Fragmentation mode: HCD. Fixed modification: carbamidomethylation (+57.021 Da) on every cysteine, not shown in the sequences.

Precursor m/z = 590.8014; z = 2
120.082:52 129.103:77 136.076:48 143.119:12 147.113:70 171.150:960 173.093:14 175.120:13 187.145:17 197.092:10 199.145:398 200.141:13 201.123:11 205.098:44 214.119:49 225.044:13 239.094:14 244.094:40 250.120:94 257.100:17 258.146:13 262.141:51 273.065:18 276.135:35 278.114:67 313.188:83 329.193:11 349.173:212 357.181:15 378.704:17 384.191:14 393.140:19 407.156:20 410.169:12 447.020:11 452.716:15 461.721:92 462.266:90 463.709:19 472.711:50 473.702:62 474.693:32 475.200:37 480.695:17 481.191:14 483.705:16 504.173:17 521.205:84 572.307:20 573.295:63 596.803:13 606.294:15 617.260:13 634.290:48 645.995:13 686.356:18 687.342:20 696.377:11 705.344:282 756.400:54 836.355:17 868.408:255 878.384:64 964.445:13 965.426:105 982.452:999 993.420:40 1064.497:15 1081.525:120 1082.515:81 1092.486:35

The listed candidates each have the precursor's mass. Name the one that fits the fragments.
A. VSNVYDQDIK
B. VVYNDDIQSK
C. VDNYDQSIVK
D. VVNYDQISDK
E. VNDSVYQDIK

D, that is, VVNYDQISDK.

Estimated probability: 99%
Fragment matches: y1 147.113, y2 262.141, y3 349.173, y6 705.344, y7 868.408, y8 982.452, y9 1081.525, b2 199.145, b3 313.188, y1-18 129.103, y5-18 572.307, y5-17 573.295, y8-18 964.445, y8-17 965.426, y9-17 1064.497, a2 171.150, int(IS) 201.123, int(VN) 214.119, int(DQ) 244.094, int(NY-28) 250.120, int(NY) 278.114, int(DQI) 357.181, int(NYD) 393.140, int(YDQ) 407.156, int(NYDQ) 521.205, immonium Y 136.076